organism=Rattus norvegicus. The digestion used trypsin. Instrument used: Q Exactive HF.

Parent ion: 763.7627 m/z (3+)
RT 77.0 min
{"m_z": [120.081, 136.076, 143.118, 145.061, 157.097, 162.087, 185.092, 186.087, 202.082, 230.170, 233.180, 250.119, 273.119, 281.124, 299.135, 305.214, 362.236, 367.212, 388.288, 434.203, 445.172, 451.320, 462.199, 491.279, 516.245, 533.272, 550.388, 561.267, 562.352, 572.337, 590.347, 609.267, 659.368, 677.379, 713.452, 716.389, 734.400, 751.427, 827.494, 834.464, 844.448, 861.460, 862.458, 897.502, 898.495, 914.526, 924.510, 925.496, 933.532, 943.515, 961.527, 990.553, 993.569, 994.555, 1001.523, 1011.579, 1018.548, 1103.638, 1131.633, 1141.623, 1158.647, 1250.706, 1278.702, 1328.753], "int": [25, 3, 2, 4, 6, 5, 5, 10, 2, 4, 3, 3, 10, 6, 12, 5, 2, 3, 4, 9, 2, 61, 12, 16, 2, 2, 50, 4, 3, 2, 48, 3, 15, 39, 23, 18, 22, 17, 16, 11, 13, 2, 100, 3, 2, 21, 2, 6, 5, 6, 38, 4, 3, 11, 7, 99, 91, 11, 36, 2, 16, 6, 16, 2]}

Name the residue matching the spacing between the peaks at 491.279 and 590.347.
It works out to 99.068, which fits valine (V) (residue mass 99.068).

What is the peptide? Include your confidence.
[+304.2071]-GEVSGQVGLFPSNYVK[+304.2071] [0.99]

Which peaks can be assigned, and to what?
* 451.320 = y1
* 550.388 = y2
* 713.452 = y3
* 827.494 = y4
* 914.526 = y5
* 1011.579 = y6
* 1158.647 = y7
* 1328.753 = y9
* 362.236 = b1
* 491.279 = b2
* 590.347 = b3
* 677.379 = b4
* 734.400 = b5
* 862.458 = b6
* 961.527 = b7
* 1018.548 = b8
* 1131.633 = b9
* 1278.702 = b10
* 897.502 = y5-NH3
* 993.569 = y6-H2O
* 994.555 = y6-NH3
* 1141.623 = y7-NH3
* 572.337 = b3-H2O
* 659.368 = b4-H2O
* 716.389 = b5-H2O
* 844.448 = b6-H2O
* 943.515 = b7-H2O
* 1001.523 = b8-NH3
* 562.352 = a3
* 834.464 = a6
* 933.532 = a7
* 990.553 = a8
* 1103.638 = a9
* 1250.706 = a10
* 145.061 = internal-SG
* 157.097 = internal-VG
* 185.092 = internal-PS
* 186.087 = internal-GQ
* 202.082 = internal-SN
* 273.119 = internal-SGQ
* 281.124 = internal-PSN-H2O
* 299.135 = internal-PSN
* 462.199 = internal-PSNY
* 561.267 = internal-PSNYV
* 120.081 = imm F
* 136.076 = imm Y
* 305.214 = whole tag

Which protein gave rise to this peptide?
Intersectin-1 (Itsn1, Q9WVE9), residues 1187 to 1202.

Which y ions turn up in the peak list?
y1, y2, y3, y4, y5, y6, y7 and y9.